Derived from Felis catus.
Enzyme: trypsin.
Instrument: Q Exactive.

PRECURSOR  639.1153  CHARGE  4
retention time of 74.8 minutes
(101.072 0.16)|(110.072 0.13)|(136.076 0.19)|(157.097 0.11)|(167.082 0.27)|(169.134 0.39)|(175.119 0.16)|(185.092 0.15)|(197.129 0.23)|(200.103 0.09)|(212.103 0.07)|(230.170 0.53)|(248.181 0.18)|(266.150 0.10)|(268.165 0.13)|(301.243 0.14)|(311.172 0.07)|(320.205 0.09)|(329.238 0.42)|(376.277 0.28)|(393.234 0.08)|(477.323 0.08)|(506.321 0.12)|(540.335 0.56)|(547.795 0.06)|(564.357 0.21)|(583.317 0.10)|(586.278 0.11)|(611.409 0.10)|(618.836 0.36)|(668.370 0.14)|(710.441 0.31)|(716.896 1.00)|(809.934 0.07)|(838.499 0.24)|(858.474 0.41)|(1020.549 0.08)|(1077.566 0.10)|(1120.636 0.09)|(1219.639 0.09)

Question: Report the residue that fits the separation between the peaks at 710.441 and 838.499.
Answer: The residue matching the gap of 128.058 is glutamine (Q), residue mass 128.059.

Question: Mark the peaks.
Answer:
ion	m/z
y1 +R	175.119
y5	586.278
y10++	547.795
y11++ +A	583.317
y12++ +A	618.836
y13++ +V	668.370
y14++ +P	716.896
y17++ +PSV	858.474
b1 +[+229.1629]-V	329.238
b3 +PN	540.335
b5 +VA	710.441
b6 +Q	838.499
y9-NH3	1020.549
y10-NH3	1077.566
y12-NH3	1219.639
a1	301.243
internal PS-CO	157.097
internal PS-H2O	167.082
internal VP-CO	169.134
internal PS	185.092
internal VP	197.129
internal AQ	200.103
internal PN	212.103
internal PVA	268.165
internal PNV	311.172
imm(Q)	101.072
intact tag	230.170

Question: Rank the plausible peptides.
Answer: [+229.1629]-VPNVAQPSVPVAAGPVVRPC[+57.0215]PGR, probability 0.99

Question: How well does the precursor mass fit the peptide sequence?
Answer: That is an error of +4.2 ppm, since the calculated m/z is 639.1126.

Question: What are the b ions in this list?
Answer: b1, b3, b5 and b6.

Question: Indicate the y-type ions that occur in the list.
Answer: y1, y5, y10, y11, y12, y13, y14 and y17.

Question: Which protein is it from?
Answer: Alpha-2-HS-glycoprotein (AHSG, A0ABI7YYG7), residues 333 to 355.